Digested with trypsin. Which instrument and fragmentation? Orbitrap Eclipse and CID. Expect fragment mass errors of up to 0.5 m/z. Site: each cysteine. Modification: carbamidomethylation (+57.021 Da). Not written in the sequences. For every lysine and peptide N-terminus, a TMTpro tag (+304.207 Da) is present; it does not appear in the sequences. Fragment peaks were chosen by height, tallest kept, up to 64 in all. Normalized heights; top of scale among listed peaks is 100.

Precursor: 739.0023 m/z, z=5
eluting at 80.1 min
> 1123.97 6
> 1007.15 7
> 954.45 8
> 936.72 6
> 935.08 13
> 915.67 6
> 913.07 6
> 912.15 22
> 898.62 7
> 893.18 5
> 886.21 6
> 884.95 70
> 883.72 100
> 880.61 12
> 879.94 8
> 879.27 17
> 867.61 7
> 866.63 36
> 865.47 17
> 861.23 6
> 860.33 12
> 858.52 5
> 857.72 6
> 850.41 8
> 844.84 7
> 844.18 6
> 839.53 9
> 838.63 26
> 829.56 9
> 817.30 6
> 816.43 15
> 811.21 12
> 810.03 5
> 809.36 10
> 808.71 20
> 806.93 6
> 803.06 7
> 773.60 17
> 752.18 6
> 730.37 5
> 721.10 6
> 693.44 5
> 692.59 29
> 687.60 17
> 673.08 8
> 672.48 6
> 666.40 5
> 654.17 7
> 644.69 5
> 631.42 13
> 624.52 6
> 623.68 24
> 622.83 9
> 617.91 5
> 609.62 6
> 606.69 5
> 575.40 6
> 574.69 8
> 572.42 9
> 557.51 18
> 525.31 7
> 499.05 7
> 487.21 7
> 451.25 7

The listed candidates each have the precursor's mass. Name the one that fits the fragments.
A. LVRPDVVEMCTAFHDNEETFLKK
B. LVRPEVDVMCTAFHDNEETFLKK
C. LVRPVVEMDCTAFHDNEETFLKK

Select B (LVRPEVDVMCTAFHDNEETFLKK). Series b and y, matched ions: 26 for A, 28 for B and 26 for C.

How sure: almost certain
Peaks accounted for:
451.25 → y1
883.72 → y2
572.42 → y4²⁺
622.83 → y5²⁺
687.60 → y6²⁺
935.08 → y10²⁺
860.33 → y16³⁺
557.51 → b7²⁺
803.06 → b11²⁺
838.63 → b12²⁺
912.15 → b13²⁺
692.59 → b15³⁺
773.60 → b17³⁺
829.56 → b12-H2O²⁺
866.63 → y9²⁺ or y2-NH3